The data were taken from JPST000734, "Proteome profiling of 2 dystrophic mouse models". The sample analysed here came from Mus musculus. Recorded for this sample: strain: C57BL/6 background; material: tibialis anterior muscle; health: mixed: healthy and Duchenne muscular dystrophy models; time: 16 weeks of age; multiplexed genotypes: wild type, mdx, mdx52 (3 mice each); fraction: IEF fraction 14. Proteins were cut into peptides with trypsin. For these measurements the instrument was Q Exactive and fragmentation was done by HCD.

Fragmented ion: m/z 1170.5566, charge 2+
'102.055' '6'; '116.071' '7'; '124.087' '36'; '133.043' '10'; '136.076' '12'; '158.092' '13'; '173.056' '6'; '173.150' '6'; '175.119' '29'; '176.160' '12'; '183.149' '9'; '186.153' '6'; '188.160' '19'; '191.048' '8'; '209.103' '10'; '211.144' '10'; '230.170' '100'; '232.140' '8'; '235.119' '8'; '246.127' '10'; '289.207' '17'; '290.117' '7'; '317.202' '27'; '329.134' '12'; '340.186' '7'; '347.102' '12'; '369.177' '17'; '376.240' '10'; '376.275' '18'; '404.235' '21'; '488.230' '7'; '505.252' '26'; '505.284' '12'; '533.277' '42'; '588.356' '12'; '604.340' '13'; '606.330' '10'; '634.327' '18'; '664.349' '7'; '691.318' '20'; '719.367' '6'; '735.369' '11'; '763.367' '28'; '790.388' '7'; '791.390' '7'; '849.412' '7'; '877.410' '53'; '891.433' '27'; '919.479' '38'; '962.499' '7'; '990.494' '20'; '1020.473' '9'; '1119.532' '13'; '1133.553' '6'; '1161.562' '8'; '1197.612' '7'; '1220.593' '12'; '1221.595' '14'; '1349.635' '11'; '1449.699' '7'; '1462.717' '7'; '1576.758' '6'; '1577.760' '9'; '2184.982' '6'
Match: [TMT6plex]-SSETENIESLETVGEC[Carbamidomethyl]LGR as its M+1 isotope, very likely, 90%
Chemical formula: C92[13C]4H160N25[15N]O39S | Bonds covered: 16 of 18 | Protein: Nestin (Nes, Q6P5H2) | Position in protein: 1106-1124 | Species: Mus musculus | Observed mass: 2339.099 Da (M+1 peak) | Residues whose order the peaks leave open: G14-E15, C16-L17
Marked peaks: 102.055: imm E | 133.043: imm C(cam) | 158.092: y1-NH3 | 175.119: y1 | 230.170: whole tag | 232.140: y2 | 289.207: a1 | 317.202: b1 | 347.102: internal GEC[Carbamidomethyl] | 376.240: a2 | 404.235: b2 | 488.230: y4-NH3 | 505.252: y4 | 505.284: a3 | 533.277: b3 | 606.330: a4 | 634.327: b4 | 691.318: y6 | 735.369: a5 | 763.367: b5 | 790.388: y7 | 791.390: y7 isotope | 849.412: a6 | 877.410: b6 | 891.433: y8 | 962.499: a7 | 990.494: b7 | 1020.473: y9 | 1119.532: b8 | 1133.553: y10 | 1220.593: y11 | 1221.595: y11 isotope | 1349.635: y12 | 1462.717: y13 | 1576.758: y14 | 1577.760: y14 isotope